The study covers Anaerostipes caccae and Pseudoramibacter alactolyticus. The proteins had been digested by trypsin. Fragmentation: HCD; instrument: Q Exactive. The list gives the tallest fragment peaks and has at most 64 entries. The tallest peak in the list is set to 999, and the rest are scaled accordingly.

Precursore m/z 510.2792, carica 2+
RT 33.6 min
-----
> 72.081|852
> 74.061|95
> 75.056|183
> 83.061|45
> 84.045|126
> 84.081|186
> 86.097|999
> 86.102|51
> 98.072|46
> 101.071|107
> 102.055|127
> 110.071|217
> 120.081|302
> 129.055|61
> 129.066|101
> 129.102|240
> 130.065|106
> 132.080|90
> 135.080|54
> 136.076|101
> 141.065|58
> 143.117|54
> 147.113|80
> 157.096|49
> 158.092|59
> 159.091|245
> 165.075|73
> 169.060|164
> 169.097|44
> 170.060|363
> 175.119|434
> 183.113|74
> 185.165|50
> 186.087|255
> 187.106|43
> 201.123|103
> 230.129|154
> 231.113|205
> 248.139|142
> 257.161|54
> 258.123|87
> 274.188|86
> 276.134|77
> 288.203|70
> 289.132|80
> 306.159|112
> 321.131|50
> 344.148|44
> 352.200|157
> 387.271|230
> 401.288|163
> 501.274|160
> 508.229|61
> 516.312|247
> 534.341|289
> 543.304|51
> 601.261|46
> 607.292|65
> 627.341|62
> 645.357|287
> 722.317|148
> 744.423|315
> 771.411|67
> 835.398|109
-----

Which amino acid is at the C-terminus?
Arginine (R).

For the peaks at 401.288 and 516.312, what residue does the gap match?
A residue mass of 115.027, that of aspartate (D), matches the observed gap of 115.024.

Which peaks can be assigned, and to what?
72.081 → imm(V)
84.045 → imm(E-H2O)
86.097 → imm(L/I)
101.071 → a1
102.055 → imm(E)
120.081 → imm(F)
158.092 → y1-NH3
175.119 → y1
248.139 → a2
258.123 → b2-H2O
276.134 → b2
288.203 → y2
344.148 → VED internal
401.288 → y3
501.274 → precursor-H2O++
516.312 → y4
601.261 → b5-H2O
627.341 → y5-H2O
645.357 → y5
744.423 → y6

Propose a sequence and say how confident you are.
1) QFVEDIIR	near certain

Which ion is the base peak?
Peak m/z 86.097 -> imm(L/I): the immonium ion of leucine or isoleucine.

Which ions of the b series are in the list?
b2.

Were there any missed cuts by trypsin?
Missed cleavages: none.

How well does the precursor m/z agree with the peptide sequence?
theoretical_mz=510.2796; error=-0.9 ppm.